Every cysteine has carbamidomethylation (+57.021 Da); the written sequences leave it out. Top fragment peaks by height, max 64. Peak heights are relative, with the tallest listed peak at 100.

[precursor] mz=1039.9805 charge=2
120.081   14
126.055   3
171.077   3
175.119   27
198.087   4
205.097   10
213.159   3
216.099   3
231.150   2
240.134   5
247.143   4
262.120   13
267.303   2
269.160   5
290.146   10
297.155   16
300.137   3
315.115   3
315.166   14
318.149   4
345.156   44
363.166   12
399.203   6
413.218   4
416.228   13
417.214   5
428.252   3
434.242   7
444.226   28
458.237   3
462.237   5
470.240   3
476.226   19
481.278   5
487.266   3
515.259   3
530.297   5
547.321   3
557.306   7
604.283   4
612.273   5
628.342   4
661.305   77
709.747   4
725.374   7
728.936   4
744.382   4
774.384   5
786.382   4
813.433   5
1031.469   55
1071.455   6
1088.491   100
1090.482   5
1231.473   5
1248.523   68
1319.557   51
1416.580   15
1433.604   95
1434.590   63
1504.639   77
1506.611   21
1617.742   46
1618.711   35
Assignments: 175.119 is y1 | 290.146 is y2 | 476.226 is y3 | 604.283 is y4 | 661.305 is y5 | 774.384 is y6 | 1031.469 is y8 | 1088.491 is y9 | 1248.523 is y10 | 1319.557 is y11 | 1433.604 is y12 | 1504.639 is y13 | 205.097 is b2 | 262.120 is b3 | 363.166 is b4 | 462.237 is b5 | 1416.580 is y12-NH3 | 345.156 is b4-H2O | 444.226 is b5-H2O | 557.306 is b6-H2O | 628.342 is b7-H2O | 813.433 is b9-H2O | 434.242 is a5 | 198.087 is int(GGT-H2O) | 213.159 is int(VL) | 216.099 is int(GGT) | 315.166 is int(GGTV) | 120.081 is F immonium
Candidate: FGGTVLANACGPCIGQWDR, firm
Molecular formula: C89H135N27O27S2
Monoisotopic mass: 2077.9462 Da
Precursor error: +0.1 ppm
Share of listed intensity explained: 71%
Protein: Aconitate hydratase, mitochondrial (408446, A0A7M7R2P2)
Protein positions: 445-463
Organism: Apis mellifera
Order not fixed by the main ion series: F1-G2, P12-C13

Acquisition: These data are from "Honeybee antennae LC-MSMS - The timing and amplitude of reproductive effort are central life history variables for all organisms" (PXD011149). The sample originates from Apis mellifera. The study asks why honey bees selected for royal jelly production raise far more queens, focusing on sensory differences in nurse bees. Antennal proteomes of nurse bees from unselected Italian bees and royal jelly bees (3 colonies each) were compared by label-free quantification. The proteins underwent trypsin digestion. Tandem mass spectra were obtained on Q Exactive.